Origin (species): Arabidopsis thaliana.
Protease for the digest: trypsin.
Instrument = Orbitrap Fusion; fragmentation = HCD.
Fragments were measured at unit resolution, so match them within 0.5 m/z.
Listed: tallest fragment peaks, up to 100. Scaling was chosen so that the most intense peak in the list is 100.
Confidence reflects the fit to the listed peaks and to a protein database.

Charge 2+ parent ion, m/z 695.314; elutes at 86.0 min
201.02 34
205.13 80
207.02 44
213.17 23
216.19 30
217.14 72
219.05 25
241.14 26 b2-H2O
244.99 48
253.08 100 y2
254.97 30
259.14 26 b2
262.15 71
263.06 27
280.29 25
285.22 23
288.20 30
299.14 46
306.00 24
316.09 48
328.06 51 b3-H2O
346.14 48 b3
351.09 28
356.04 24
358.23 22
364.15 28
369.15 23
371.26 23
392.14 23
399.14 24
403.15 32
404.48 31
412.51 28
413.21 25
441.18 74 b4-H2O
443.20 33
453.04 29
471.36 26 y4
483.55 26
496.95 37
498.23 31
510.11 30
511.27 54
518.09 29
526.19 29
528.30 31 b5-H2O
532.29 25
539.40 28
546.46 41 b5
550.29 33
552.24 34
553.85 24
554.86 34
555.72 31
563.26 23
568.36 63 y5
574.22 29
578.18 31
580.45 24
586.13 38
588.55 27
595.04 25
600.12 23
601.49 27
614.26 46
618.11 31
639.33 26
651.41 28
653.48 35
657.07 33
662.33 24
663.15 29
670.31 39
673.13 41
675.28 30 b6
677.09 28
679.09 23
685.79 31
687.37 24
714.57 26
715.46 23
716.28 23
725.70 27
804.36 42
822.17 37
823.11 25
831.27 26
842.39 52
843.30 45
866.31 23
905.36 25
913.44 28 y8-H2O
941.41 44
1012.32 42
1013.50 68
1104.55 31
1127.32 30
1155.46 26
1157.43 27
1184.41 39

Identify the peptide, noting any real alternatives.
EESLSEFPFASF
Conf.: 99%